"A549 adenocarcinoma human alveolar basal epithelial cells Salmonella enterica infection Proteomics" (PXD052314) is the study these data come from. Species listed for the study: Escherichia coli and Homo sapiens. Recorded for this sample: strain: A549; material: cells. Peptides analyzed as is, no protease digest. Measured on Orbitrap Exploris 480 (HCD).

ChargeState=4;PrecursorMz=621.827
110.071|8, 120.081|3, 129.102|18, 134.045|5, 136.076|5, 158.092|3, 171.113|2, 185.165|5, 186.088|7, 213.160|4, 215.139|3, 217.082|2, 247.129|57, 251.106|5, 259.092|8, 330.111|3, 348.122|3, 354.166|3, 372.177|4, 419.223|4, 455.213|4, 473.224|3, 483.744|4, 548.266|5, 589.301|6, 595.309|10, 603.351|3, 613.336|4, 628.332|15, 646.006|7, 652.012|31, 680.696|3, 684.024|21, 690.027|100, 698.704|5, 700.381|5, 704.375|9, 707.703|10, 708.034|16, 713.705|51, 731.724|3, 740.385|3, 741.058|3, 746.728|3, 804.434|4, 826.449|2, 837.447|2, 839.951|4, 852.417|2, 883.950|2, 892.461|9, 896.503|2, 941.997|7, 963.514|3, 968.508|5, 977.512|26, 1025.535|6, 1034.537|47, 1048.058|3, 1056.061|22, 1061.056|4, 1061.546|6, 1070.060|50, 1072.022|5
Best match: ESMIKKPRPTRAEGSDVANAVLD
Confidence in the match: 0.90
Formula: C104H178N32O36S
Monoisotopic mass: 2483.2802 Da
Backbone bonds with an ion: 10 of 22
From protein: Pyruvate kinase PKM (PKM, P14618)
Protein positions: 332-354
Observed mass: 2483.279 Da
Peaks accounted for:
mz,ion
134.045,y1
158.092,int(AN-CO)
171.113,int(VA)
185.165,int(VL-CO)
186.088,int(AN)
213.160,int(VL)
217.082,b2
247.129,y2
330.111,b3-H2O
348.122,b3
589.301,b5
595.309,b16+++
628.332,b17+++
652.012,b18+++
690.027,b19+++
713.705,b20+++
746.728,b21+++
883.950,b16-NH3++
892.461,b16++
941.997,b17++
968.508,b18-H2O++
977.512,b18++
1025.535,b19-H2O++
1034.537,b19++
1061.056,b20-H2O++
1061.546,b20-NH3++
1070.060,b20++